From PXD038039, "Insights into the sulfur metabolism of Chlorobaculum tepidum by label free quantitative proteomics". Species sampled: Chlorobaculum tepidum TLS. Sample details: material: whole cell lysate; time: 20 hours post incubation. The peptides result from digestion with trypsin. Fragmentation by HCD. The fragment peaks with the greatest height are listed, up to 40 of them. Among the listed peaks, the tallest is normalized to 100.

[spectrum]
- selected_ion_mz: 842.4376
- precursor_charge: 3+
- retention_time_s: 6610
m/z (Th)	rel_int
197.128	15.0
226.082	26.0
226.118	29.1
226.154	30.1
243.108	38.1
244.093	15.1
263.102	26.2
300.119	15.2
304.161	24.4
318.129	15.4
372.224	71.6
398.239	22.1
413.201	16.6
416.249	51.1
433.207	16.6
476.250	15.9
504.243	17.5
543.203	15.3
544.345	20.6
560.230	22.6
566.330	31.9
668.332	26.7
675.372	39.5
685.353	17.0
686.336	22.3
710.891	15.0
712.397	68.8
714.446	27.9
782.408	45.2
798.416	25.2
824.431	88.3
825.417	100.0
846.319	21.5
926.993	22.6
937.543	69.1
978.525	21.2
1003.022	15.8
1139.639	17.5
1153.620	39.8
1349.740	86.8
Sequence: TSENQIGLFDAPVSEPKPAATPQK - 90%
Elemental formula: C111H177N29O38; Calculated monoisotopic mass: 2524.2809 Da; Explained intensity: 63%; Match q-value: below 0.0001; Organism: Chlorobaculum tepidum
Assigned peaks:
y(3)	372.224
y(7)	712.397
y(9)	937.543
y(11)	1153.620
y(13)	1349.740
y(13)++	675.372
y(14)++	710.891
y(18)++	926.993
b(3)	318.129
b(5)	560.230
b(3)-H2O	300.119
b(5)-NH3	543.203
b(8)-H2O	825.417
int(PV)	197.128
int(EN-H2O)	226.082
int(PQ)	226.118
int(PK)	226.154
int(NQ)	243.108
int(EN)	244.093
int(FD)	263.102
int(PVSE)	413.201
int(GLFD)	433.207
int(PKPAAT)	566.330